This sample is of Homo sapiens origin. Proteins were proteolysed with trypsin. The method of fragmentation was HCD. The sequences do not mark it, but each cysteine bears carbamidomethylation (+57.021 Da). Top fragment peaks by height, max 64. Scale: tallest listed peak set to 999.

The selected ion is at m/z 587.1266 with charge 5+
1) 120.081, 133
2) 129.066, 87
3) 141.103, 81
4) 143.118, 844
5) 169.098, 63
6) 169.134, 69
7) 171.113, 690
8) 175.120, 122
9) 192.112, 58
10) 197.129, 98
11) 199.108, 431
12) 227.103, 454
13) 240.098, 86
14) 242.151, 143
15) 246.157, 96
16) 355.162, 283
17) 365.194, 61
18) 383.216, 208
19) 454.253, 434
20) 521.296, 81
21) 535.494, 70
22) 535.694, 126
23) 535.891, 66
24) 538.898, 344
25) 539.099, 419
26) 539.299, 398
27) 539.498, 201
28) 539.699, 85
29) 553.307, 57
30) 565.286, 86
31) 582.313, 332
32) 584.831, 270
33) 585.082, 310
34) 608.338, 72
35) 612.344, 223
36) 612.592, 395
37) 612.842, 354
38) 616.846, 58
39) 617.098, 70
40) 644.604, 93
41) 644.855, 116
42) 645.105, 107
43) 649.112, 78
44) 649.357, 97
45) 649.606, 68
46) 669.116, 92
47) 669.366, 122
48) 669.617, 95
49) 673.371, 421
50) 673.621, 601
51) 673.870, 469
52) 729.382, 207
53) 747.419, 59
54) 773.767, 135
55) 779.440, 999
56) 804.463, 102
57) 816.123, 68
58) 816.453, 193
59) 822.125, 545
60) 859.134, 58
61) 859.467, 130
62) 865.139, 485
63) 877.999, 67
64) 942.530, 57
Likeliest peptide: GLAPEQPVTLRASLRDEKGALFQAHAR
Posterior probability: 0.90
Modified residues: none; Elemental formula: C128H211N41O38; Theoretical neutral mass: 2930.5839 Da; Matched intensity: 51%; Bond coverage: 11 of 26; Neutral mass: 2930.597 Da; Residues the ladder does not order: G1-L2, P7-L21
Explained peaks: immonium F = 120.081; a2 = 143.118; b2 = 171.113; y1 = 175.120; y3(2+) = 192.112; b3 = 242.151; y2 = 246.157; int(PEQ) = 355.162; y6(2+) = 365.194; y3 = 383.216; y4 = 454.253; y24(5+) = 538.898; y24(5+) M+1 = 539.099; y24(5+) M+2 = 539.299; y24(5+) M+3 = 539.498; y5-NH3 = 565.286; y5 = 582.313; y6 = 729.382; y21(3+) = 779.440; y22(3+) = 822.125; y23(3+) = 865.139